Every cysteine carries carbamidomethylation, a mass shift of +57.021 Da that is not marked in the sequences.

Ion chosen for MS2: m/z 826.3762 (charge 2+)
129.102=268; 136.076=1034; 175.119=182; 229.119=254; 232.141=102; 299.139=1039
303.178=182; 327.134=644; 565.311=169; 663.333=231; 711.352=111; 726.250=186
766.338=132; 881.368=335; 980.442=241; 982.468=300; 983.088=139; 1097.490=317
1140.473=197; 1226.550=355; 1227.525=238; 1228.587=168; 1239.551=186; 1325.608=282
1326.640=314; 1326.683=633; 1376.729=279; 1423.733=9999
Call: YYVEDGCTVYVAGR (almost certain)
Molecular formula: C73H106N18O24S
Monoisotopic mass: 1650.7348 Da
Bonds covered: 7 of 13
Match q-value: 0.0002
Protein: Uncharacterized protein (Tb11.02.0352, Q386N3)
Taxon: Trypanosoma brucei
Neutral mass: 1650.738 Da
Residues the ladder does not order: E4-D5, G6-V9, Y10-V11
Peak assignments: 136.076 Imm-Y; 175.119 y1; 232.141 y2; 299.139 a2; 303.178 y3; 327.134 b2; 565.311 y5; 982.468 y9; 1226.550 y11; 1325.608 y12

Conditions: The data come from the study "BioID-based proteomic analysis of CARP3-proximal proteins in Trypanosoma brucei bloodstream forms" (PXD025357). organism=Trypanosoma brucei. Cleavage enzyme: trypsin. Measurements were performed with Q Exactive as the instrument. Where isotope peaks gave a fragment's charge, it was converted to its singly charged m/z.